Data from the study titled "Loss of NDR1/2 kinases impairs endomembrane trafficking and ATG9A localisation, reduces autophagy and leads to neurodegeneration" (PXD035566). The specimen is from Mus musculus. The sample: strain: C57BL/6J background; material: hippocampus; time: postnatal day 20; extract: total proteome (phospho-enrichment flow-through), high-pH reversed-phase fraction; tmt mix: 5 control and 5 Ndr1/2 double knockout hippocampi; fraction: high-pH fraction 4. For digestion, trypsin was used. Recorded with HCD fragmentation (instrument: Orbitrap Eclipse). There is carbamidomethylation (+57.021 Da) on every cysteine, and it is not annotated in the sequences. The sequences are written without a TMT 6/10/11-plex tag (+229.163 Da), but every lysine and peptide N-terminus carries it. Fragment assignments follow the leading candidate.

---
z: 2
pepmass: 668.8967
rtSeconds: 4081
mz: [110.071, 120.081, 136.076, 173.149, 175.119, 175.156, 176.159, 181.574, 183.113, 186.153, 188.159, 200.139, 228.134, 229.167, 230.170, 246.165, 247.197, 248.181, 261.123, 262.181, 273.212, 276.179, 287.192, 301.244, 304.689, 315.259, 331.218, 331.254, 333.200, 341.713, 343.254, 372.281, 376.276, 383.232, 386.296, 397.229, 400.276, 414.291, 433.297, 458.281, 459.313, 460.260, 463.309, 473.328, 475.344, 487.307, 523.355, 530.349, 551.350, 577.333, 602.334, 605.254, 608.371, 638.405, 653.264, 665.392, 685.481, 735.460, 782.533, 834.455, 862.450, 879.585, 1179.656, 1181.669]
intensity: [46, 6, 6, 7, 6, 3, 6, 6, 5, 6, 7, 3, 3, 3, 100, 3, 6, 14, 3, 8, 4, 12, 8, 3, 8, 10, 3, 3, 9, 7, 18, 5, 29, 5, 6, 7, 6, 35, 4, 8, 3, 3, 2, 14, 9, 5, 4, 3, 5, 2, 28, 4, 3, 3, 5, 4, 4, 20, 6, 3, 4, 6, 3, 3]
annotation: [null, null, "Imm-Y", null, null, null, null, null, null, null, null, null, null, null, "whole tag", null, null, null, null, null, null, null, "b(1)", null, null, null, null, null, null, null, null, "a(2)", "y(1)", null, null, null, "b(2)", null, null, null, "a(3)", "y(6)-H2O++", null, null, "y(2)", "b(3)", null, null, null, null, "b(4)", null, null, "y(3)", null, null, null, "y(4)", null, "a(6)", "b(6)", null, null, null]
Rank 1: GLSDPYVK (99%)
Mods: only the fixed ones | Molecular formula: C56[13C]8H103N11[15N]2O17 | Precursor error: -1.2 ppm | Cleavages seen: 7 of 7 | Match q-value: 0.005 | Precursor neutral mass: 1335.779 Da | Order not shown by the fragments: none